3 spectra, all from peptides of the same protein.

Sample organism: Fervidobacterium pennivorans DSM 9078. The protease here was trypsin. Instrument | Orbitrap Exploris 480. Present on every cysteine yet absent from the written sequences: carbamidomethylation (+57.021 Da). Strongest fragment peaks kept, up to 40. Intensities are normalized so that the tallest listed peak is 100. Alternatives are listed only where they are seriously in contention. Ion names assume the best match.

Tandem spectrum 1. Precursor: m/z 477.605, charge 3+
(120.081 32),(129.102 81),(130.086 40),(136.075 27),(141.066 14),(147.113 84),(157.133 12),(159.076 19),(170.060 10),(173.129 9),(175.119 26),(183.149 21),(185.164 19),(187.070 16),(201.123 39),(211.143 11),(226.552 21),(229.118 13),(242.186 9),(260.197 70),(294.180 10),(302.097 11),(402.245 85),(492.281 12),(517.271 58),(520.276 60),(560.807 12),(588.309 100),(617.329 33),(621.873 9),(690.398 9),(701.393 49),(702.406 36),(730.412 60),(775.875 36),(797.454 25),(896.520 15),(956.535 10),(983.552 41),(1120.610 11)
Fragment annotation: {"imm(Y)": 136.075, "internal AD-CO": 159.076, "y1": 175.119, "internal IP-CO": 183.149, "internal AD": 187.070, "internal DI-CO": 201.123, "internal IP": 211.143, "internal DI": 229.118, "y4": 402.245, "a4": 492.281, "y5": 517.271, "b4": 520.276, "y6": 588.309, "b5": 617.329, "y7": 701.393, "b6": 730.412, "y8-NH3": 797.454, "b8-H2O": 896.520}
ID: KYDIPIIADGGIR, confident

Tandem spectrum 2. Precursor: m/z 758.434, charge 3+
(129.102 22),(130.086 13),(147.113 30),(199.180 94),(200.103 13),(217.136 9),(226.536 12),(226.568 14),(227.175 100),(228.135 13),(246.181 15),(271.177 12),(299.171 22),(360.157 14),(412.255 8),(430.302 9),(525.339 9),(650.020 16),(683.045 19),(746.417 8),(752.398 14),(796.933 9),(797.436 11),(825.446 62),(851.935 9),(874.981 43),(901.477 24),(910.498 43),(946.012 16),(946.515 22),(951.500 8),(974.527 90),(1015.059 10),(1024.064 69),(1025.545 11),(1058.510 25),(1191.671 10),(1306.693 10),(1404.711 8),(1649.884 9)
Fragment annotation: {"y1-H2O": 129.102, "y1-NH3": 130.086, "y1": 147.113, "a2": 199.180, "internal GAA": 200.103, "b2": 227.175, "internal VGA": 228.135, "y2": 246.181, "internal VGAA": 299.171, "y4": 430.302, "b6": 525.339, "y19(3+)": 650.020, "y20(3+)": 683.045, "y13(2+)": 746.417, "y14(2+)": 796.933, "y14(2+)+i": 797.436, "y15(2+)": 825.446, "y16(2+)": 874.981, "y17(2+)": 910.498, "y18(2+)": 946.012, "y18(2+)+i": 946.515, "y19(2+)": 974.527, "y20-H2O(2+)": 1015.059, "y20(2+)": 1024.064, "y10": 1191.671, "y11": 1306.693, "y15": 1649.884}
ID: LLVGAAVGTGKDTFERVEALVK, confident

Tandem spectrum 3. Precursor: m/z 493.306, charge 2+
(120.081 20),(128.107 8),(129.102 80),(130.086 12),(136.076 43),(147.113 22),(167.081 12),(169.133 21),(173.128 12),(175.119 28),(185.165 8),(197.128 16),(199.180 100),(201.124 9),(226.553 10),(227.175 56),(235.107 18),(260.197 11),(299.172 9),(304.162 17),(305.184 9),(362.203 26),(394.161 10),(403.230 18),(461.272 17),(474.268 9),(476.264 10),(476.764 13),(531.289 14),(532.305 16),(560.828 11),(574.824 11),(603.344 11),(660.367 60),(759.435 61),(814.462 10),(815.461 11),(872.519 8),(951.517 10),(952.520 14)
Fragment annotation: {"y1-H2O": 129.102, "y1-NH3": 130.086, "y1": 147.113, "a2": 199.180, "b2": 227.175, "internal VGAA": 299.172, "y3": 305.184, "y4": 362.203, "y5": 461.272, "y6": 532.305, "y7": 603.344, "y8": 660.367, "y9": 759.435, "y10": 872.519}
ID: LLVGAAVGTGK, confident

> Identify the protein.
Inosine-5'-monophosphate dehydrogenase (guaB, H9UAF1).

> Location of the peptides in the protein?
LLVGAAVGTGK (236-246), LLVGAAVGTGKDTFERVEALVK (236-257), KYDIPIIADGGIR (348-360).

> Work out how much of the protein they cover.
They cover 7% of the protein, 35 of its 504 residues.